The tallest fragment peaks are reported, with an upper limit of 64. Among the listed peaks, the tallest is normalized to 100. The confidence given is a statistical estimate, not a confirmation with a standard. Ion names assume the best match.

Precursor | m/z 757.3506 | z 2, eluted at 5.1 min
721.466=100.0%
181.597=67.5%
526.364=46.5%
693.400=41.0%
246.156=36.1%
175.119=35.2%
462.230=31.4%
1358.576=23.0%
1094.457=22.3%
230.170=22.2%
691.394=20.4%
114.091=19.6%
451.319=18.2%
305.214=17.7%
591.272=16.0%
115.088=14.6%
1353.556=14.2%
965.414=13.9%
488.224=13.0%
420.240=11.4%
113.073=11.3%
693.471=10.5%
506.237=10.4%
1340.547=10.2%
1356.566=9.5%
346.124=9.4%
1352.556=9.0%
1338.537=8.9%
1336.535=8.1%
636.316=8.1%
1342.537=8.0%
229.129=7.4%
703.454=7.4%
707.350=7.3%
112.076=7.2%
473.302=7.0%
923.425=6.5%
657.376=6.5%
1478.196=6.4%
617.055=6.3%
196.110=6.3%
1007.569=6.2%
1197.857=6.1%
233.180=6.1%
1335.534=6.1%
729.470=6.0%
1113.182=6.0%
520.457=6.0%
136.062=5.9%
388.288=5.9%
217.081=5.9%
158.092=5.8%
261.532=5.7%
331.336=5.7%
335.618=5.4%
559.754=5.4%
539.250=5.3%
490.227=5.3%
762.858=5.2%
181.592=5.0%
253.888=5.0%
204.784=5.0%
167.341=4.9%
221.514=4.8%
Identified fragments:
  158.09 y1-NH3
  175.12 y1
  229.13 y2-NH3
  246.16 y2
  305.21 cleaved tag
  346.12 internal-SEE
  420.24 b1
  462.23 y4
  591.27 y5
  636.32 b3
  707.35 b4
  923.43 b6
  965.41 y9
  1094.46 y10
Best candidate: (tmtpro)-DESASEESEAR - very strong
Modifications: a TMTpro tag on the N-terminus | Monoisotopic mass: 1512.6864 Da | Precursor mass error: +0.1 ppm | Share of listed intensity explained: 26% | Bond coverage: 8 of 10 | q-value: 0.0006 | Species: Mus musculus | Observed mass: 1512.687 Da | Stretches of unproven order: S5-E6, S8-E9

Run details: The analysed material came from Mus musculus. Conditions of this sample: material: liver; mixed channels: liver from 8 mouse strains (129S1/SvImJ, A/J, C57BL/6J, CAST/EiJ, NOD/ShiLtJ, NZO/HlLtJ, PWK/PhJ, WSB/EiJ). The enzyme used for digestion was trypsin. Precursors were fragmented using HCD; instrument: Orbitrap Eclipse.